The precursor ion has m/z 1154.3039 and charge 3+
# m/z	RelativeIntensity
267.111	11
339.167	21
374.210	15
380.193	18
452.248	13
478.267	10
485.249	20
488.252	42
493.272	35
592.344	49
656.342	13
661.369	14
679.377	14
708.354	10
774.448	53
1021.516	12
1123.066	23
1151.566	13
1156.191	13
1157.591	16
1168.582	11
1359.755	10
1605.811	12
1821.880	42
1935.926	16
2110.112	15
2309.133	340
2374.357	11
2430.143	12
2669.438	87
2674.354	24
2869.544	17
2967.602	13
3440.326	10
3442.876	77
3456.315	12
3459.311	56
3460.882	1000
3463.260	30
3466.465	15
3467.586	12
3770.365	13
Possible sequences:
#1 EHLLVSIPLLISHLEAESIVVHTYAAHALER	0.60
Explained peaks: 3460.882 (parent), 2669.438 (y24), 774.448 (b7-18), 592.344 (b5), 493.272 (b4), 380.193 (b3), 2869.544 (y26), 661.369 (b6-18), 679.377 (b6), 1151.566 (y10-17), 1168.582 (y10), 267.111 (b2)

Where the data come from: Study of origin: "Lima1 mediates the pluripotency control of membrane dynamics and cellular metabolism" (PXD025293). This one is from Mus musculus. Digested with trypsin. Data were collected on timsTOF Pro. These are deconvoluted peaks, so an ion of higher charge, the precursor included, can appear at its 1+ m/z.